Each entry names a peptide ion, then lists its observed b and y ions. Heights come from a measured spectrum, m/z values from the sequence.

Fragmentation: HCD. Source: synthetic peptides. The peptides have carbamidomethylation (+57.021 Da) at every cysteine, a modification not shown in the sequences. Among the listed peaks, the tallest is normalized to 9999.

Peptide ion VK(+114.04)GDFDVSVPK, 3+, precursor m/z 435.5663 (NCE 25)
147.1128 (rel. int. 800) y1; 244.1656 (rel. int. 9999) y2; 257.6346 (rel. int. 100) b4^2+; 265.1708 (rel. int. 1000) y5^2+; 342.2136 (rel. int. 1300) b2; 343.2340 (rel. int. 1500) y3; 388.6823 (rel. int. 1200) b6^2+; 396.2185 (rel. int. 300) y7^2+; 399.2350 (rel. int. 200) b3; 430.2660 (rel. int. 9101) y4
438.2165 (rel. int. 200) b7^2+; 514.2620 (rel. int. 1700) b4; 529.3344 (rel. int. 3200) y5; 644.3614 (rel. int. 1700) y6; 661.3304 (rel. int. 2500) b5; 776.3574 (rel. int. 9701) b6; 875.4258 (rel. int. 400) b7; 962.4578 (rel. int. 200) b8

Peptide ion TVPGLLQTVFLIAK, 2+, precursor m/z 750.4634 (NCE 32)
147.1128 (rel. int. 1300) y1; 201.1234 (rel. int. 1500) b2; 218.1499 (rel. int. 3300) y2; 331.2340 (rel. int. 1400) y3; 444.3181 (rel. int. 800) y4; 591.3865 (rel. int. 1000) y5; 650.4054 (rel. int. 9999) y12^2+; 690.4549 (rel. int. 600) y6; 709.4243 (rel. int. 600) b7; 791.5026 (rel. int. 1600) y7
919.5612 (rel. int. 1800) y8; 1032.6451 (rel. int. 1600) y9; 1145.7292 (rel. int. 400) y10; 1202.7507 (rel. int. 900) y11; 1299.8035 (rel. int. 1200) y12

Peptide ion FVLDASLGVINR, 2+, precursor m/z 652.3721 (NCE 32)
175.1190 (rel. int. 1500) y1; 247.1441 (rel. int. 4899) b2; 289.1619 (rel. int. 700) y2; 360.2282 (rel. int. 400) b3; 402.2459 (rel. int. 1200) y3; 475.2551 (rel. int. 600) b4; 501.3144 (rel. int. 500) y4; 546.2922 (rel. int. 300) b5; 558.3358 (rel. int. 5297) y5; 633.3243 (rel. int. 200) b6
671.4199 (rel. int. 2500) y6; 758.4519 (rel. int. 4699) y7; 829.4890 (rel. int. 4299) y8; 944.5160 (rel. int. 7201) y9; 1057.6000 (rel. int. 9999) y10; 1156.6685 (rel. int. 300) y11

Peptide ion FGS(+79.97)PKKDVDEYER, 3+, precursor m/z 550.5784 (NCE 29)
175.1190 (rel. int. 1999) y1; 205.0972 (rel. int. 1600) b2; 304.1616 (rel. int. 1300) y2; 356.1508 (rel. int. 400) y5^2+; 372.0955 (rel. int. 2099) b3; 405.6851 (rel. int. 300) y6^2+; 420.6862 (rel. int. 1300) b7^2+; 467.2249 (rel. int. 6601) y3; 470.2204 (rel. int. 1600) b8^2+; 527.2460 (rel. int. 900) y8^2+
527.7339 (rel. int. 2400) b9^2+; 591.2935 (rel. int. 700) y9^2+; 592.2552 (rel. int. 500) b10^2+; 596.2675 (rel. int. 7797) y4; 639.8199 (rel. int. 7699) y10^2+; 711.2944 (rel. int. 9999) y5; 751.8298 (rel. int. 1100) y12^2+; 810.3629 (rel. int. 2099) y6; 840.3652 (rel. int. 900) b7; 925.3898 (rel. int. 1800) y7
939.4335 (rel. int. 400) b8; 1053.4847 (rel. int. 1300) y8; 1054.4604 (rel. int. 900) b9

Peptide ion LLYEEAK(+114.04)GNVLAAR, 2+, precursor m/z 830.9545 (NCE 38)
175.1190 (rel. int. 2400) y1; 227.1754 (rel. int. 3899) b2; 246.1561 (rel. int. 1200) y2; 317.1932 (rel. int. 2199) y3; 390.2387 (rel. int. 400) b3; 430.2773 (rel. int. 2400) y4; 471.7776 (rel. int. 300) y8^2+; 519.2813 (rel. int. 400) b4; 529.3456 (rel. int. 1100) y5; 643.3886 (rel. int. 1300) y6
700.4100 (rel. int. 9999) y7; 942.5479 (rel. int. 3999) y8; 1013.5851 (rel. int. 6000) y9; 1142.6277 (rel. int. 4399) y10; 1271.6703 (rel. int. 3300) y11; 1434.7335 (rel. int. 2400) y12

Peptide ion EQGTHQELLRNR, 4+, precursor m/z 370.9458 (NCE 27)
175.1190 (rel. int. 666) y1; 279.6772 (rel. int. 444) y4^2+; 289.1619 (rel. int. 444) y2; 336.2192 (rel. int. 1999) y5^2+; 355.8686 (rel. int. 8442) y8^3+; 389.5511 (rel. int. 1999) y9^3+; 400.7405 (rel. int. 2888) y6^2+; 408.5583 (rel. int. 6664) y10^3+; 464.7698 (rel. int. 9999) y7^2+; 533.2993 (rel. int. 4443) y8^2+
583.8231 (rel. int. 222) y9^2+

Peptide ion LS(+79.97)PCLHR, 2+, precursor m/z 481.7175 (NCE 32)
175.1190 (rel. int. 4699) y1; 281.0897 (rel. int. 1500) b2; 293.1499 (rel. int. 200) y4^2+; 312.1779 (rel. int. 3899) y2; 341.6763 (rel. int. 6801) y5^2+; 425.2619 (rel. int. 5497) y3; 585.2926 (rel. int. 9999) y4; 682.3453 (rel. int. 6601) y5; 849.3437 (rel. int. 100) y6

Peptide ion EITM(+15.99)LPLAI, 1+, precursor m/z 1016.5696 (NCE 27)
203.1390 (rel. int. 300) y2; 243.1339 (rel. int. 300) b2; 344.1816 (rel. int. 600) b3; 413.2758 (rel. int. 9999) y4; 491.2170 (rel. int. 7900) b4; 526.3599 (rel. int. 2300) y5; 604.3011 (rel. int. 6000) b5; 701.3538 (rel. int. 1200) b6; 774.4430 (rel. int. 300) y7; 814.4379 (rel. int. 1100) b7
885.4750 (rel. int. 2900) b8

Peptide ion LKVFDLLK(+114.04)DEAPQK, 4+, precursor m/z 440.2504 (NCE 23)
147.1128 (rel. int. 600) y1; 186.6157 (rel. int. 1999) y3^2+; 222.1343 (rel. int. 300) y4^2+; 242.1863 (rel. int. 700) b2; 275.1714 (rel. int. 400) y2; 302.1787 (rel. int. 1400) b5^2+; 341.2547 (rel. int. 300) b3; 344.1690 (rel. int. 300) y6^2+; 348.1891 (rel. int. 400) y8^3+; 357.8902 (rel. int. 400) b8^3+
358.7207 (rel. int. 1100) b6^2+; 372.2242 (rel. int. 9999) y3; 385.8838 (rel. int. 300) y9^3+; 396.2325 (rel. int. 200) b9^3+; 415.2627 (rel. int. 700) b7^2+; 439.2467 (rel. int. 400) b10^3+; 443.2613 (rel. int. 2199) y4; 462.9258 (rel. int. 400) b11^3+; 465.2380 (rel. int. 7499) y7^2+; 488.3231 (rel. int. 400) b4
506.2717 (rel. int. 100) y12^3+; 521.7800 (rel. int. 7402) y8^2+; 536.3317 (rel. int. 300) b8^2+; 548.9700 (rel. int. 1800) y13^3+; 572.3038 (rel. int. 800) y5; 578.3220 (rel. int. 1500) y9^2+; 593.8452 (rel. int. 400) b9^2+; 603.3501 (rel. int. 3701) b5; 635.8355 (rel. int. 400) y10^2+; 658.3665 (rel. int. 1200) b10^2+
687.3308 (rel. int. 1500) y6; 693.8850 (rel. int. 400) b11^2+; 709.3698 (rel. int. 200) y11^2+; 716.4341 (rel. int. 3899) b6; 829.5182 (rel. int. 600) b7; 929.4687 (rel. int. 200) y7

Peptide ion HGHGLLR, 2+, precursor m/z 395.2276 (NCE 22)
175.1190 (rel. int. 1800) y1; 195.0876 (rel. int. 8998) b2; 288.2030 (rel. int. 500) y2; 298.1874 (rel. int. 2300) y5^2+; 326.6981 (rel. int. 4499) y6^2+; 332.1466 (rel. int. 500) b3; 458.3085 (rel. int. 3701) y4; 502.2521 (rel. int. 300) b5; 595.3674 (rel. int. 9999) y5; 615.3362 (rel. int. 1200) b6
652.3889 (rel. int. 8900) y6

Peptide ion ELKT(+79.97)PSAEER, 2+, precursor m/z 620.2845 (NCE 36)
175.1190 (rel. int. 1400) y1; 243.1339 (rel. int. 200) b2; 304.1616 (rel. int. 1700) y2; 344.6667 (rel. int. 700) y6^2+; 371.2289 (rel. int. 200) b3; 433.2041 (rel. int. 200) y3; 499.2212 (rel. int. 400) y8^2+; 504.2412 (rel. int. 600) y4; 591.2733 (rel. int. 1100) y5; 688.3260 (rel. int. 9999) y6